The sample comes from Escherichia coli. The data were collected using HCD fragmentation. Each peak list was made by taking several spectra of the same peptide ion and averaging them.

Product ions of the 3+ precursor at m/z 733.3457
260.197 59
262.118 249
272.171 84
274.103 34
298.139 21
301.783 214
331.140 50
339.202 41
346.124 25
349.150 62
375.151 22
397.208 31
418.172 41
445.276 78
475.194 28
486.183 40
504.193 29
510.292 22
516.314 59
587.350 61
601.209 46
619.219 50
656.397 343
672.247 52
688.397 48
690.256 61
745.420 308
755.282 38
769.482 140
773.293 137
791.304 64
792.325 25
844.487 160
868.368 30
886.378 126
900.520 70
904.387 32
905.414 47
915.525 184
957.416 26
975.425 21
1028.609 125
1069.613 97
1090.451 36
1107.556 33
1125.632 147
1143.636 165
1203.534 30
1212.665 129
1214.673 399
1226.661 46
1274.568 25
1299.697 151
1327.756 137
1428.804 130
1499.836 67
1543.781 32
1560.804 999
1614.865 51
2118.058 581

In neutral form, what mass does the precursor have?
Taking the proton mass 1.00728 off the m/z and then multiplying by 3 gives 2197.015 Da.

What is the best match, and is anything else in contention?
SGETEDAT(ph)IADLAVGTAAGQIK, high

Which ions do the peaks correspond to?
ion	m/z
y2	260.197
b3	274.103
int(TED)	346.124
b4	375.151
y4	445.276
b5-H2O	486.183
b5	504.193
y5	516.314
y6	587.350
b6-H2O	601.209
b6	619.219
b7-H2O	672.247
y7	688.397
b7	690.256
y8	745.420
b8-H3PO4	773.293
y9	844.487
b9-H3PO4	886.378
y10	915.525
b10-H3PO4	957.416
y11	1028.609
y12-H2O	1125.632
y12	1143.636
y13	1214.673
y14	1327.756

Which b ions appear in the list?
b3, b4, b5, b6 and b7.

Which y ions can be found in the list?
y2, y4, y5, y6, y7, y8, y9, y10, y11, y12, y13 and y14.

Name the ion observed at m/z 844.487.
For m/z 844.487, the assignment is y9: the last 9 residues (VGTAAGQIK), charge 1+.